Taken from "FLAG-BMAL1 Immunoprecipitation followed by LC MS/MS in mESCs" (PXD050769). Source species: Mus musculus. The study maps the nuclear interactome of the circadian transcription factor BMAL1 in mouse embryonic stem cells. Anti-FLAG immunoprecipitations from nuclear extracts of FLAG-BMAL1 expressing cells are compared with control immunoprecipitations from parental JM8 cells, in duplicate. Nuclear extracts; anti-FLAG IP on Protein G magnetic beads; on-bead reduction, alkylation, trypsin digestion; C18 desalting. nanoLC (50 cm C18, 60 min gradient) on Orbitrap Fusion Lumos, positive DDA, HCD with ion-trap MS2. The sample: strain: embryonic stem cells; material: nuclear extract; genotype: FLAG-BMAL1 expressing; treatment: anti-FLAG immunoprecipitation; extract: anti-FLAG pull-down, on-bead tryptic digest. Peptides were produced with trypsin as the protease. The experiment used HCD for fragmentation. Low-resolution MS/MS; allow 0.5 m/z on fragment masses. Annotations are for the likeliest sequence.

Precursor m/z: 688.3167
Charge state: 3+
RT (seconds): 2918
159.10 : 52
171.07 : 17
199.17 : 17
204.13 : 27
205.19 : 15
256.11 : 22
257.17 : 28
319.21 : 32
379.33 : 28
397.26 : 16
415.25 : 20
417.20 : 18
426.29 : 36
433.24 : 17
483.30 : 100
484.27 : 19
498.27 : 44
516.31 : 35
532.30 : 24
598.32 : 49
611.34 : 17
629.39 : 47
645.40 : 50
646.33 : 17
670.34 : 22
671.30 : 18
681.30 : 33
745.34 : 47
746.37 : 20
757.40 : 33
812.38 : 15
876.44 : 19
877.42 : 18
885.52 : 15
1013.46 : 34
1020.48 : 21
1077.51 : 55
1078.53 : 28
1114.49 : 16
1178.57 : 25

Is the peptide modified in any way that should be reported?
Yes, it bears oxidation on M14.

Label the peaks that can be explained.
426.29 y4, 483.30 y5, 598.32 y6, 745.34 y7, 876.44 y8, 1020.48 y10, 1077.51 y11, 1178.57 y12, 199.17 b2, 417.20 b4, 516.31 b5, 629.39 b6, 757.40 b7, 379.33 b7²⁺, 885.52 b8, 498.27 b5-H2O, 611.34 b6-H2O, 171.07 a2, 484.27 y5 13C, 746.37 y7 13C, 1078.53 y11 13C

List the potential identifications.
* TPMSVLQQTGGSMM(+15.99)DGPGPR: strong

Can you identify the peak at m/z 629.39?
At m/z 629.39 the ion is b6, which denotes the first 6 residues (TPMSVL), charge 1+.

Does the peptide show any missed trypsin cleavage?
Zero.